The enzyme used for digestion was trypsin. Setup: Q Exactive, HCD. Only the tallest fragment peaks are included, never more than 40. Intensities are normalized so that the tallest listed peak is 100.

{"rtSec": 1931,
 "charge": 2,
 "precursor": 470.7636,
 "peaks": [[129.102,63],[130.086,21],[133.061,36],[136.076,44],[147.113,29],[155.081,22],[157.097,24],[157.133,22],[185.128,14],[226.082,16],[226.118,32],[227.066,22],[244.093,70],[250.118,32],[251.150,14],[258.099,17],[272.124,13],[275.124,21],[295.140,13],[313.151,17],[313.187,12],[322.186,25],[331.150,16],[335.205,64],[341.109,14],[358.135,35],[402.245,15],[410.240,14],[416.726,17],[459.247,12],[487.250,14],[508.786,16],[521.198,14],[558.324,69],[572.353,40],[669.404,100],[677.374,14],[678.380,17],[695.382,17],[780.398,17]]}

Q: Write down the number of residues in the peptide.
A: The peptide has 9 residues.

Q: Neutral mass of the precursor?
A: Mass (neutral) 939.513 Da, computed as (m/z − 1.00728) × 2.

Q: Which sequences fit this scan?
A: GVDPGLQVR
Probability correct: 0.95
Lower-ranked matches: nothing close

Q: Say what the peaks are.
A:
- y(3) +QVR, 402.245
- y(5) +GL, 572.353
- y(6) +P, 669.404
- y(6)^2+, 335.205
- b(2) +GV, 157.097
- b(3) +D, 272.124
- a(2), 129.102

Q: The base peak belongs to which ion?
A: That's y(6) at m/z 669.404, in other words the last 6 residues (PGLQVR), charge 1+.

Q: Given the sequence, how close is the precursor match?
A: Error in ppm: -1.2 (calculated m/z 470.7642).

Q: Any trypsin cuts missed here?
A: None.

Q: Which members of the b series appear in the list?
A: b2 and b3.